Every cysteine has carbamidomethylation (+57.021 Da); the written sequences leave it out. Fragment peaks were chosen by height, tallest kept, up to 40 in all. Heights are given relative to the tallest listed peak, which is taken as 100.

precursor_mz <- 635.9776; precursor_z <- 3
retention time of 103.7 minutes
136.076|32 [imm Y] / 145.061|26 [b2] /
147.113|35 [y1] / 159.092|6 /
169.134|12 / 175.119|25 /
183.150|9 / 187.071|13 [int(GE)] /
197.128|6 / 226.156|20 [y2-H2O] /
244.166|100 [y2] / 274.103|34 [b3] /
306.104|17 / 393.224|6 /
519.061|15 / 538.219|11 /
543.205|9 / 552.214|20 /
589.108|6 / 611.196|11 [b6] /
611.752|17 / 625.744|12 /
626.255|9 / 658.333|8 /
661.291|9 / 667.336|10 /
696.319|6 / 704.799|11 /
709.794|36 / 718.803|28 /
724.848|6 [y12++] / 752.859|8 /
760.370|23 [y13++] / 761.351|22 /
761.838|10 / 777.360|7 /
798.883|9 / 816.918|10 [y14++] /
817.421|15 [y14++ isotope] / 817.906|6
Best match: SGELADYISEFVSLLPK with a calcium ion in place of two protons (+37.947 Da) (unlocalised)
Match confidence: uncertain, 40%

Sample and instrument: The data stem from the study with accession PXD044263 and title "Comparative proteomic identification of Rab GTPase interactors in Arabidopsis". The sample is from Arabidopsis thaliana. Conditions of this sample: strain: Col-0; material: roots; treatment: naphthyl acetic acid; dose: 5 µM; time: 3 days after treatment (17 days growth); medium: 0.3x Murashige and Skoog, 1% sucrose, liquid; extract: anti-GFP co-immunoprecipitation of crosslinked microsomes. The protease used was trypsin. Measured on Q Exactive.